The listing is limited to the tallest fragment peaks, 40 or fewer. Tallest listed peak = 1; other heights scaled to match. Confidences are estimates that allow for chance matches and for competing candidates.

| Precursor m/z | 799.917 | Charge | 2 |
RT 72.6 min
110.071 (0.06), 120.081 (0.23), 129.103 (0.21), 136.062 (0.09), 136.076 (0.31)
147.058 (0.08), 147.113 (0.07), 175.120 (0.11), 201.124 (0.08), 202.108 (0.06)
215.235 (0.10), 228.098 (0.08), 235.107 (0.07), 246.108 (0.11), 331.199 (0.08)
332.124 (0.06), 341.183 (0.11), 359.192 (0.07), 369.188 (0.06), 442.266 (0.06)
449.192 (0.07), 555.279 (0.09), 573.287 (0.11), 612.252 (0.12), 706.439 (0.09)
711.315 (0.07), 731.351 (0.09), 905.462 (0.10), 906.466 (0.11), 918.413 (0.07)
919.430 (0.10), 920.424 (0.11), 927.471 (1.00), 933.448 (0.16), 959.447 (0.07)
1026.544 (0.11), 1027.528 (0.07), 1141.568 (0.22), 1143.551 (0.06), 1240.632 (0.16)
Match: TGSIVDVPVGPECLGR
Posterior probability: 0.90
Modifications: none | Calculated mass: 1597.8134 Da | Matched intensity: 48% | Cleavages seen: 7 of 15 | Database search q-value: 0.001 | Observed mass: 1597.819 Da | Residues whose order the peaks leave open: T1-S3, P8-V9, G10-G15
Ions assigned:
y1 175.120
SI internal 201.124
b3-H2O 228.098
b3 246.108
a4 331.199
b4-H2O 341.183
b4 359.192
b6-H2O 555.279
b6 573.287
y7 731.351
y9 927.471
y10 1026.544
y11 1141.568
y12 1240.632

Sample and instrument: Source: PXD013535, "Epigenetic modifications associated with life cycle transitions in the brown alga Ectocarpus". Organism of origin: Ectocarpus siliculosus. Sample conditions: strain: Ec32; material: histones from isolated nuclei; extract: acid-extracted histones, SDS-PAGE gel band, protease digest. The protease used was trypsin. Spectra were acquired by HCD fragmentation; the instrument was Q Exactive HF-X.